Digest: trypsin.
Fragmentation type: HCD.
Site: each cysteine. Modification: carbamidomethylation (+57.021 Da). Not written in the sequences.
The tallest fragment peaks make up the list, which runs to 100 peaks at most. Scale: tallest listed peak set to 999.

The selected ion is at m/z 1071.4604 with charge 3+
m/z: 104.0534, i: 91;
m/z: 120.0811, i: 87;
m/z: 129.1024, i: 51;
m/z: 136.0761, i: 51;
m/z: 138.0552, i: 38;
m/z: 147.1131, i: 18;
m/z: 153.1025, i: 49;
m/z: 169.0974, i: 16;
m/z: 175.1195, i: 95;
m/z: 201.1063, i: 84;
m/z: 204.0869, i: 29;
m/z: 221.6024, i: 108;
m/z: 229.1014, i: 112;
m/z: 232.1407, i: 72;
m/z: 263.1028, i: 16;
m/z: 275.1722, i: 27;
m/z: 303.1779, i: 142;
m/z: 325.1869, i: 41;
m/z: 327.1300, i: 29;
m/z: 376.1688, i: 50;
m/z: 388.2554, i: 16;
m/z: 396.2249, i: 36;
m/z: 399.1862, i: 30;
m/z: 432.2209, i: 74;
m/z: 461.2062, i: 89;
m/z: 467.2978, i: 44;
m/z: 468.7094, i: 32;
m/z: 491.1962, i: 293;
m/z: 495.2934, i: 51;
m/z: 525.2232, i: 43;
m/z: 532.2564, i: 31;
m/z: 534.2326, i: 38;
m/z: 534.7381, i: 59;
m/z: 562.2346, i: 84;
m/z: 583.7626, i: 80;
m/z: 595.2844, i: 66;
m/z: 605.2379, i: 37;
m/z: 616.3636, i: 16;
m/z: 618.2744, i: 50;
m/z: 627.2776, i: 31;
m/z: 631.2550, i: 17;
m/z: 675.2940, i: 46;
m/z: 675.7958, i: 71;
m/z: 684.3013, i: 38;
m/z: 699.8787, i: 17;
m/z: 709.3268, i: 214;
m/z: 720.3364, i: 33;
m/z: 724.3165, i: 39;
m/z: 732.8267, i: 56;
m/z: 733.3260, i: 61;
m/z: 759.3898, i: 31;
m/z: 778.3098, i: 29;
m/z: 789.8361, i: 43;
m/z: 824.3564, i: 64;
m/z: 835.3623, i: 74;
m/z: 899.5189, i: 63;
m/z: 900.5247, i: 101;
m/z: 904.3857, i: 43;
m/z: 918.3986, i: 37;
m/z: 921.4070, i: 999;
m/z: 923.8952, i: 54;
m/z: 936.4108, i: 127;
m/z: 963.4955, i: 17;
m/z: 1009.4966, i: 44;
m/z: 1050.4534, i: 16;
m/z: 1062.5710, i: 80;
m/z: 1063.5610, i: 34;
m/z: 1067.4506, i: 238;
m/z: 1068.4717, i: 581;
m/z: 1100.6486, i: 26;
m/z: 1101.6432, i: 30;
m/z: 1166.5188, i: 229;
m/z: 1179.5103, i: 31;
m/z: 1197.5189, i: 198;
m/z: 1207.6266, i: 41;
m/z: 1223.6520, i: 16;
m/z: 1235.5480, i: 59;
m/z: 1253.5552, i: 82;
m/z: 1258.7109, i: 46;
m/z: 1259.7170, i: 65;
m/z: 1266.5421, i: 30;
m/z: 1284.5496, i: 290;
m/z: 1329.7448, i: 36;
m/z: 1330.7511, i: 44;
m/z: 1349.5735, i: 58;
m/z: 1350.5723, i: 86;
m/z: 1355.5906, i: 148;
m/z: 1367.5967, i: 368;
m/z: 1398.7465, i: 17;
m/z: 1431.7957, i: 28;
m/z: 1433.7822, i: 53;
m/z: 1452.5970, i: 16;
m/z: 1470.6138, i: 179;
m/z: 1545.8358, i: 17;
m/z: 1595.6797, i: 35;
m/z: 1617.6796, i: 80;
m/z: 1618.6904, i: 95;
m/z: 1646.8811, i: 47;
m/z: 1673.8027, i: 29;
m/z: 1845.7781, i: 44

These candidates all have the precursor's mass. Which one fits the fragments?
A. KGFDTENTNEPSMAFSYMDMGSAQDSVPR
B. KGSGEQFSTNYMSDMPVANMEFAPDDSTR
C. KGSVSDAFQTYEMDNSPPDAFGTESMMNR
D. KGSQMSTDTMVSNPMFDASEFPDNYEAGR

Choice D (KGSQMSTDTMVSNPMFDASEFPDNYEAGR).

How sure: 0.99
Peaks accounted for:
- 104.0534: immonium M
- 120.0811: immonium F
- 136.0761: immonium Y
- 169.0974: b2-NH3
- 175.1195: y1
- 201.1063: PM-CO internal
- 229.1014: PM internal
- 232.1407: y2
- 263.1028: FD internal
- 303.1779: y3
- 327.1300: PDN internal
- 376.1688: PMF internal
- 432.2209: y4
- 461.2062: y8++
- 468.7094: b9++
- 491.1962: PMFD internal
- 525.2232: b10-H2O++
- 532.2564: b5
- 534.2326: b10++
- 534.7381: y9++
- 562.2346: PMFDA internal
- 583.7626: b11++
- 595.2844: y5
- 618.2744: b12-H2O++
- 627.2776: b12++
- 675.2940: b13-H2O++
- 675.7958: b13-H2O++ iso1
- 684.3013: b13++
- 709.3268: y6
- 720.3364: b7
- 724.3165: b14-NH3++
- 732.8267: b14++
- 733.3260: b14++ iso1
- 789.8361: b15-NH3++
- 824.3564: y7
- 835.3623: b8
- 904.3857: y8-NH3
- 918.3986: b9-H2O
- 921.4070: y8
- 936.4108: b9
- 1067.4506: b10
- 1068.4717: y9
- 1166.5188: b11
- 1179.5103: y10-H2O
- 1197.5189: y10
- 1235.5480: b12-H2O
- 1253.5552: b12
- 1266.5421: y11-H2O
- 1284.5496: y11
- 1349.5735: b13-H2O
- 1350.5723: b13-NH3
- 1355.5906: y12
- 1367.5967: b13
- 1452.5970: y13-H2O
- 1470.6138: y13
- 1595.6797: b15
- 1617.6796: y14
- 1618.6904: y14 iso1
- 1845.7781: y16
Further peaks fit a co-eluting peptide: APLNVTNTAGTSLPSVDLLQK (2+, m/z 1070.09): y1 147.1131, y2 275.1722, y3 388.2554, b4 396.2249, b5 495.2934, y5 616.3636, y8 899.5189